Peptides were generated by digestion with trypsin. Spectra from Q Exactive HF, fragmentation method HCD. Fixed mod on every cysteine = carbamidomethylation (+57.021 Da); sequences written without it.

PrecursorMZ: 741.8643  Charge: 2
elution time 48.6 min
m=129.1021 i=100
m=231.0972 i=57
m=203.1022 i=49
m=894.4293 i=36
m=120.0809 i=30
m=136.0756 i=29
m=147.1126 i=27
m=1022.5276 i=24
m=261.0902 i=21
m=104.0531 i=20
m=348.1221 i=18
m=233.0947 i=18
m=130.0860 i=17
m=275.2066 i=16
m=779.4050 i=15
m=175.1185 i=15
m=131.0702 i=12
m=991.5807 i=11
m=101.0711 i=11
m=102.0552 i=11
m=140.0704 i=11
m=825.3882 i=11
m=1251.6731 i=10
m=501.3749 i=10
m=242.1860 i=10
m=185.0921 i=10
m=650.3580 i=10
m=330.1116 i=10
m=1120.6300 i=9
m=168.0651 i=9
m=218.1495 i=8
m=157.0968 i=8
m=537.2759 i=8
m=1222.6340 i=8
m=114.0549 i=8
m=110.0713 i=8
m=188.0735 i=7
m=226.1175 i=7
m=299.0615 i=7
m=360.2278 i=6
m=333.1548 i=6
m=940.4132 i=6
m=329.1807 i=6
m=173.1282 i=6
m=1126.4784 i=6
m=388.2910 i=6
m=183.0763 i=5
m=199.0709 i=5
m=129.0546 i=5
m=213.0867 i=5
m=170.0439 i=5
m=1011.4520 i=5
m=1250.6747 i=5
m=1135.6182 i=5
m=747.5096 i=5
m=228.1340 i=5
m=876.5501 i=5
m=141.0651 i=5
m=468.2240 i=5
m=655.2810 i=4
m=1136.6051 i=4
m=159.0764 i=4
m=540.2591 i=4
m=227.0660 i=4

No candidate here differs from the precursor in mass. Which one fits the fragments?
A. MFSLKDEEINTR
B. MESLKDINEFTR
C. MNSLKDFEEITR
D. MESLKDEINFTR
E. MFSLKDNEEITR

D
b and y ions matched to peaks: 1 for A, 8 for B, 1 for C, 10 for D and 1 for E.

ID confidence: 99%
Annotation:
  894.4293 y7+
  120.0809 imm. F
  1022.5276 y8+
  261.0902 b2+
  104.0531 imm. M
  348.1221 b3+
  233.0947 a2+
  779.4050 y6+
  175.1185 y1+
  102.0552 imm. E
  650.3580 y5+
  330.1116 b3-H2O+
  537.2759 y4+
  1222.6340 y10+
  1135.6182 y9+
Likely co-fragmented peptide: TEMENEFVLIKK (2+, m/z 740.89): y1+ 147.1126, b2+ 231.0972, y2+ 275.2066, y3+ 388.2910, y4+ 501.3749, y6+ 747.5096, y7+ 876.5501, y10+ 1250.6747